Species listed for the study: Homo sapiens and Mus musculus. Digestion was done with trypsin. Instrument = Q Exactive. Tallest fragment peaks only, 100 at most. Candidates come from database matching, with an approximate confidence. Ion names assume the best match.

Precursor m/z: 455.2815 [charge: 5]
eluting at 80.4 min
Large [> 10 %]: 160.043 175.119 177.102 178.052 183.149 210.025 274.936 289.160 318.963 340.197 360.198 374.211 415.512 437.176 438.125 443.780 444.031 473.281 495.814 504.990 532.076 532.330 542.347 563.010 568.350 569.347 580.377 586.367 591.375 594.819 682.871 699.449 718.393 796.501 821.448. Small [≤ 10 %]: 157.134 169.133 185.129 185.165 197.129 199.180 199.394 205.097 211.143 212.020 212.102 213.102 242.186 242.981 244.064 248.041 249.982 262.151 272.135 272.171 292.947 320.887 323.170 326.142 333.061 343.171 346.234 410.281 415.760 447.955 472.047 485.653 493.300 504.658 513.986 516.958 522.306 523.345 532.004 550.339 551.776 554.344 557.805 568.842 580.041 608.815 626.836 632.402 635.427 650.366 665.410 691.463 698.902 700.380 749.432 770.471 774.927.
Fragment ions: 175.119 = y1+ | 177.102 = a2+ | 205.097 = b2+ | 272.135 = y2-NH3+ | 289.160 = y2+ | 340.197 = internal-KPN | 343.171 = y3-NH3+ | 360.198 = y3+ | 473.281 = y4+ | 563.010 = b15+++ | 568.350 = y10++ | 569.347 = b10++ | 586.367 = y5+ | 632.402 = y11++ | 691.463 = internal-PRKPVL | 699.449 = y6+ | 700.380 = b6+ | 796.501 = y7+
Top hit: FGNPRKPVLKPNKPLILANR (firm, 99%)
Chemical formula: C105H178N32O24
Calculated mass: 2271.3692 Da
Precursor mass error: +0.9 ppm
Explained intensity: 32%
Cleavages seen: 11 of 19
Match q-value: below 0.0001
Protein: Small ribosomal subunit protein mS37 (CHCHD1, Q96BP2)
Species: Homo sapiens
Order not shown by the fragments: F1-G2, N3-K6, P7-L9, P11-K13